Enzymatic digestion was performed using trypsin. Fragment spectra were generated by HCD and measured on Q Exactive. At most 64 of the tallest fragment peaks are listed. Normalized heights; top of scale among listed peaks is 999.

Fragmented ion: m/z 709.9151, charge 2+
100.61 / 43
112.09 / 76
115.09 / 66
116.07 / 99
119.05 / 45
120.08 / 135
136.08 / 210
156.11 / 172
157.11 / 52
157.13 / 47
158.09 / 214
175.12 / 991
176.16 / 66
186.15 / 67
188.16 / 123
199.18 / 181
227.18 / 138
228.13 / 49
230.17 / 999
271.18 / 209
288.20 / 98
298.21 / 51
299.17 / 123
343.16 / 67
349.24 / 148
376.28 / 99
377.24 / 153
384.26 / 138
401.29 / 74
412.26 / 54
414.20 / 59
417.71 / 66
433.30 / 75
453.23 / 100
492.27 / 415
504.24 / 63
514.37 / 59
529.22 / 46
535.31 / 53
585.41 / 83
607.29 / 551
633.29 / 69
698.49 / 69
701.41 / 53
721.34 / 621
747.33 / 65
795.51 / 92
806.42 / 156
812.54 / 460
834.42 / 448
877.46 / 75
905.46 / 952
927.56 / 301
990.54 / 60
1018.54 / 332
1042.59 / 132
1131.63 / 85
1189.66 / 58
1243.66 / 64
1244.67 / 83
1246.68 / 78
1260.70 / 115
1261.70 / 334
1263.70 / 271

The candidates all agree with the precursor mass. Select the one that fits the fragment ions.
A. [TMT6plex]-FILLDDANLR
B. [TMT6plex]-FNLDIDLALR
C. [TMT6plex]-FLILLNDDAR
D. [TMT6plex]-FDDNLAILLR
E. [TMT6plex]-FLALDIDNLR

Option D, [TMT6plex]-FDDNLAILLR.

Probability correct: 99%
Fragment matches:
112.09,Imm-R-17
120.08,Imm-F
157.11,y1-18
158.09,y1-17
175.12,y1
199.18,int. IL-28
227.18,int. IL
228.13,int. NL
230.17,whole tag
271.18,y2-17
288.20,y2
298.21,int. LAI
299.17,int. NLA
343.16,int. DNL
349.24,a1
377.24,b1
384.26,y3-17
401.29,y3
412.26,int. NLAI
414.20,int. DNLA
492.27,b2
514.37,y4
585.41,y5
607.29,b3
698.49,y6
701.41,parent-17^2+
721.34,b4
795.51,y7-17
806.42,a5
812.54,y7
834.42,b5
877.46,a6
905.46,b6
927.56,y8
990.54,a7
1018.54,b7
1042.59,y9
1131.63,b8